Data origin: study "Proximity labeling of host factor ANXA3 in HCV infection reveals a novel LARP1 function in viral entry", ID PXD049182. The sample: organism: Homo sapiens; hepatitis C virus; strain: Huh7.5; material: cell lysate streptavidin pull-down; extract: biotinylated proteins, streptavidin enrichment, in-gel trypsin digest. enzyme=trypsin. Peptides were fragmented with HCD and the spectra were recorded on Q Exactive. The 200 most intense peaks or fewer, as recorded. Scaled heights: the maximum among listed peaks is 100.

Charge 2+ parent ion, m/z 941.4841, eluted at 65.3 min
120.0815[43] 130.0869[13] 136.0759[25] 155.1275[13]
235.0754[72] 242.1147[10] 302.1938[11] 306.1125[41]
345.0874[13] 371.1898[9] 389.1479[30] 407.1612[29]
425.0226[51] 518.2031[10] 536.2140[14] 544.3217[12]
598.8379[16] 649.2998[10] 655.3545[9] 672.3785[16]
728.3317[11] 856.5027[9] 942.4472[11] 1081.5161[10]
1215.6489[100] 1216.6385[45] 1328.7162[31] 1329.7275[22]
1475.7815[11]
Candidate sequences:
1. M[+15.9949]SATFIGNSTAIQELFK[+8.0142], near certain, 99%
Molecular formula: C77[13C]6H132N18[15N]2O27S; Monoisotopic mass: 1880.9433 Da; Matched intensity: 71%; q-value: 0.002; Order not shown by the fragments: M1-S2, G7-T10, A11-I12, E14-L15
Peak labels: [(120.0815, "imm F"), (155.1275, "y1+"), (235.0754, "b2+"), (242.1147, "b3-CH4SO+"), (302.1938, "y2+"), (306.1125, "b3+"), (371.1898, "internal IQE"), (389.1479, "b4-H2O+"), (407.1612, "b4+"), (536.2140, "b5-H2O+"), (544.3217, "y4+"), (649.2998, "b6-H2O+"), (655.3545, "y5-NH3+"), (672.3785, "y5+"), (856.5027, "y7+"), (1215.6489, "y11+"), (1328.7162, "y12+"), (1329.7275, "y12+ M+1"), (1475.7815, "y13+")]